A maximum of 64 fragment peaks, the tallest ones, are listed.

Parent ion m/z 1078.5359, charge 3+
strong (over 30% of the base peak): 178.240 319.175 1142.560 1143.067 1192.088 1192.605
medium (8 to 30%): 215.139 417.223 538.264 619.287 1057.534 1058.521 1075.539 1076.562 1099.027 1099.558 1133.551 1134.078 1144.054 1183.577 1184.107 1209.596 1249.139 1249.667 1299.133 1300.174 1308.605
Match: LTSDGYTLVSGGTSNHLQLVDLRPSGMDGSR
Confidence in the match: 60%
Marked peaks: [(215.139, "b2"), (319.175, "y3"), (538.264, "y10++"), (1057.534, "y10-H2O"), (1058.521, "y10-NH3"), (1075.539, "y10"), (1099.027, "y21++"), (1133.551, "b12-H2O"), (1142.560, "y22++"), (1143.067, "y22++ 13C"), (1183.577, "y23-NH3++"), (1192.088, "y23++"), (1299.133, "y25++")]

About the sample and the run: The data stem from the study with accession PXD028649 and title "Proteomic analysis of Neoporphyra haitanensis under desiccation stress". The sample analysed here came from Pyropia haitanensis. The sample: material: thalli; treatment: hydrated (control). Protein digestion was performed with trypsin. Instrument: Orbitrap Fusion Lumos; fragmentation: HCD.